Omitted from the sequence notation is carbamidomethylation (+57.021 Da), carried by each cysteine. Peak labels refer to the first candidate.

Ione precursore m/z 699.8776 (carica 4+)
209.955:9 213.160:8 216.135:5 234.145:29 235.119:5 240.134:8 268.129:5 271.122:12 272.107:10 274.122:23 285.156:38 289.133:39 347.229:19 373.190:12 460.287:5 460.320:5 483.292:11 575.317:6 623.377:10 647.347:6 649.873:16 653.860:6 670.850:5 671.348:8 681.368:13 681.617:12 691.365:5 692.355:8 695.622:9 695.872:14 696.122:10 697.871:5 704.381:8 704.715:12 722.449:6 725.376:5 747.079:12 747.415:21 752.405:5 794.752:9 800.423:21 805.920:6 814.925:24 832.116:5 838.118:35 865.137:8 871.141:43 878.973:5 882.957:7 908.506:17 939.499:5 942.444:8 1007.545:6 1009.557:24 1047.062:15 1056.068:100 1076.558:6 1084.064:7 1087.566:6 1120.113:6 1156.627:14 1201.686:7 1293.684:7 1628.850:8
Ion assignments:
* 234.145 = y2
* 347.229 = y3
* 623.377 = y5
* 722.449 = y6
* 908.506 = y8
* 1009.557 = y9
* 1156.627 = y10
* 1293.684 = y11
* 647.347 = y11^2+
* 697.871 = y12^2+
* 1628.850 = y14
* 814.925 = y14^2+
* 878.973 = y15^2+
* 1007.545 = y18^2+
* 1056.068 = y19^2+
* 704.381 = y19^3+
* 1120.113 = y20^2+
* 747.079 = y20^3+
* 800.423 = y21^3+
* 838.118 = y22^3+
* 871.141 = y23^3+
* 285.156 = b3
* 752.405 = b14^2+
* 692.355 = b19^3+
* 1087.566 = b20^2+
* 725.376 = b20^3+
* 216.135 = y2-H2O
* 805.920 = y14-H2O^2+
* 1047.062 = y19-H2O^2+
* 268.129 = b3-NH3
* 695.622 = prec-NH3^4+
* 213.160 = int VL
* 235.119 = int PH
* 274.122 = int LC
* 289.133 = int CK
* 373.190 = int VLC
* 483.292 = int PGSIK
* 695.872 = prec-NH3^4+ M+1
* 696.122 = prec-NH3^4+ M+2
* 704.715 = y19^3+ M+1
* 747.415 = y20^3+ M+1
Candidate peptides:
  GQVLCKPGSIKPHTHFTGEVYILSK | 0.99
Mods: only the fixed ones; Explained intensity: 78%; Source protein: Elongation factor Tu (tuf1, Q0K5Z9); Location: 292-316; Measured neutral mass: 2795.481 Da; Order not fixed by the main ion series: G1-Q2, G8-I10, P12-H13, G18-E19, Y21-I22, S24-K25

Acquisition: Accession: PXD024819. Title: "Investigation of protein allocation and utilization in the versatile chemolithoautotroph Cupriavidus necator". Organism of origin: Cupriavidus necator H16. Experimental condition: strain: H16 (DSM 428); genome: GCA_000009285.2; material: whole cells; setting: chemostat steady state; medium: minimal medium, ammonium limitation (fructose carbon source); dilution rate: 0.20 per hour. Cleavage enzyme: trypsin. Fragmentation by HCD; spectra measured on Q Exactive HF.